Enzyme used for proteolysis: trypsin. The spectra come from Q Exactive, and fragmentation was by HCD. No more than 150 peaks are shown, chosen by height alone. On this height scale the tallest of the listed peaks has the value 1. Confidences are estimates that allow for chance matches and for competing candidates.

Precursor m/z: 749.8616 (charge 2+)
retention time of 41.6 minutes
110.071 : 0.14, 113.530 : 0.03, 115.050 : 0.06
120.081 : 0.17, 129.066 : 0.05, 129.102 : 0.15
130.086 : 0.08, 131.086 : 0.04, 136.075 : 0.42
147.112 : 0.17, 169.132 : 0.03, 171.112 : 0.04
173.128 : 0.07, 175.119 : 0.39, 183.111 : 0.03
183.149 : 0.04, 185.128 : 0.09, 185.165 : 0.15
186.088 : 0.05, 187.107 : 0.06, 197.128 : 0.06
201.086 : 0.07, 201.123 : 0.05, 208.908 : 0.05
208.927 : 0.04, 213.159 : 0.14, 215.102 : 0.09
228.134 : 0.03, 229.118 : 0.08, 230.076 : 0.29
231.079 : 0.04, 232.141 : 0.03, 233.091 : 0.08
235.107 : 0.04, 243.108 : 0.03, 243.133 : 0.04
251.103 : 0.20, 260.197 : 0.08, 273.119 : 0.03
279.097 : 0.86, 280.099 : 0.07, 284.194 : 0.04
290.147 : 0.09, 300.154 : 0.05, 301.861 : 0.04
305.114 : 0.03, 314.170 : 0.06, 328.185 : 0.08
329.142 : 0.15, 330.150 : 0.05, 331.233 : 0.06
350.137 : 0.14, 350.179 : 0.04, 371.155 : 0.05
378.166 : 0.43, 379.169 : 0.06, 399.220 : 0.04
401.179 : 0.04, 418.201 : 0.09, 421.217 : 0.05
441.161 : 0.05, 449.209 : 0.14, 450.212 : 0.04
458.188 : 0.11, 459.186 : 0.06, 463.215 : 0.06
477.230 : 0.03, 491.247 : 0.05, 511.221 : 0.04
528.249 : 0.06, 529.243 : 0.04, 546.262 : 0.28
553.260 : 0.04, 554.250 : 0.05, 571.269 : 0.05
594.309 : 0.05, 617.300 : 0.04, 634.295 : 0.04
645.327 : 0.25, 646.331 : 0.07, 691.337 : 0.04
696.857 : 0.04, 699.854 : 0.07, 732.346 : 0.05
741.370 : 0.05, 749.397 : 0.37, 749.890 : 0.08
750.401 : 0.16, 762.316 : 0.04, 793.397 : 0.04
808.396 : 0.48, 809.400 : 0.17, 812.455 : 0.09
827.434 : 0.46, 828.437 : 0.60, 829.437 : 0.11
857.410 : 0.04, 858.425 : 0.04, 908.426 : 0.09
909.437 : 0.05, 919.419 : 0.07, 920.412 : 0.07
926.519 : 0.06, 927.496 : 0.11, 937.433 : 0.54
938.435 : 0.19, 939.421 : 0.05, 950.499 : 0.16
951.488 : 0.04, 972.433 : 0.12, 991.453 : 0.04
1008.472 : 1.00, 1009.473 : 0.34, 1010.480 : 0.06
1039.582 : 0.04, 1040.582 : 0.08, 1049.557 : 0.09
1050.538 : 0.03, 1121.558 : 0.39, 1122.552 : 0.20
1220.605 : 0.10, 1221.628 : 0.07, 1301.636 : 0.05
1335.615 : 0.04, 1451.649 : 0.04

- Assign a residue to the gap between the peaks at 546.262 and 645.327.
  The gap amounts to 99.065; the matching residue is valine (V) at residue mass 99.068.

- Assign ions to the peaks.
  175.119 (y1 +R), 290.147 (y2 +D), 418.201 (y3 +Q), 546.262 (y4 +Q), 645.327 (y5 +V), 808.396 (y6 +Y), 937.433 (y7 +E), 1008.472 (y8 +A), 1121.558 (y9 +L), 1220.605 (y10 +V), 279.097 (b2 +YD), 378.166 (b3 +V), 491.247 (b4 +L), 691.337 (b6 +AE), 273.119 (y2-NH3), 401.179 (y3-NH3), 528.249 (y4-H2O), 529.243 (y4-NH3), 919.419 (y7-H2O), 991.453 (y8-NH3), 251.103 (a2), 185.128 (int. LA), 185.165 (int. VL-CO), 187.107 (int. DV-CO), 201.086 (int. AE), 213.159 (int. VL), 215.102 (int. DV), 228.134 (int. VQ), 284.194 (int. VLA), 314.170 (int. LAE), 328.185 (int. DVL), 399.220 (int. DVLA), 463.215 (int. AEYV), 477.230 (int. LAEY), 136.075 (imm(Y)), 280.099 (b2 M+1), 379.169 (b3 M+1), 646.331 (y5 M+1), 809.400 (y6 M+1), 938.435 (y7 M+1), 1009.473 (y8 M+1), 1010.480 (y8 M+2)

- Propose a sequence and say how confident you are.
  YDVLAEYVQQDR (prob. 0.99)

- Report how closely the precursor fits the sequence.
  From the calculated m/z, 749.8623, an error of -0.9 ppm follows.

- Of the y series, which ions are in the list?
  y1, y2, y3, y4, y5, y6, y7, y8, y9 and y10.

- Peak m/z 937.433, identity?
  mz=937.433; ion=y7; description=the last 7 residues (EYVQQDR), charge 1+

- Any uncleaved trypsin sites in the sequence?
  Count: 0.